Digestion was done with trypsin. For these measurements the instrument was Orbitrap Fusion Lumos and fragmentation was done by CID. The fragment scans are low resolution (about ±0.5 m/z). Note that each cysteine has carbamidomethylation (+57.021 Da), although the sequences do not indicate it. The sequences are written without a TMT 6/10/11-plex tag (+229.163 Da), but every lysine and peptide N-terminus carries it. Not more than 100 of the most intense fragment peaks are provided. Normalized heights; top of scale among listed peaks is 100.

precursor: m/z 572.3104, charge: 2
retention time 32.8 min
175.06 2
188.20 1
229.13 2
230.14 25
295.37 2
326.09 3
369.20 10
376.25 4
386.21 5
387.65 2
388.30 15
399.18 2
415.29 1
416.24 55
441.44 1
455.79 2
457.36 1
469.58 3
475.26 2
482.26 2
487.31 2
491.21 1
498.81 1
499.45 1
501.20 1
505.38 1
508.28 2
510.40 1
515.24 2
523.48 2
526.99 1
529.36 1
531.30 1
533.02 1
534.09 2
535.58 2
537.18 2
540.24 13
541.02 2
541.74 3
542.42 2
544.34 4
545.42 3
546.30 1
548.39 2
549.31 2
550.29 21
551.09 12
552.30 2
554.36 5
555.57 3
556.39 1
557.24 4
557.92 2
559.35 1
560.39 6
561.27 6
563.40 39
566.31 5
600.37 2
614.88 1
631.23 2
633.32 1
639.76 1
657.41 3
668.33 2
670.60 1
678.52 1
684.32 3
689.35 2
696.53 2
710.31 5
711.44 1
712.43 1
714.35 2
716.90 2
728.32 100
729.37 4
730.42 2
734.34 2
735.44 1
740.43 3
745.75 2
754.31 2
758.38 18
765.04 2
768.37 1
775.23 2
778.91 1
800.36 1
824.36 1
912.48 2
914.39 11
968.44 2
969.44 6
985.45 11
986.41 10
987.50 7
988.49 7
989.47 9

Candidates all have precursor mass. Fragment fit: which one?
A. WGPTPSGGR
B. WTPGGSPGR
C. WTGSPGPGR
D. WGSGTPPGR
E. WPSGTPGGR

(E)
Ion types: b and y; matched: 8 for A, 5 for B, 7 for C, 7 for D and 12 for E.

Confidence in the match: 99%
Interpreted peaks:
y1+ 175.06
y4-NH3+ 369.20
y4+ 386.21
a1+ 388.30
b1+ 416.24
y5+ 487.31
y6+ 544.34
precursor-H2O++ 563.40
y7+ 631.23
b4+ 657.41
y8-H2O+ 710.31
y8-H2O+ M+1 711.44
y8+ 728.32
y8+ M+1 729.37
b5-H2O+ 740.43
b5+ 758.38
b8+ 969.44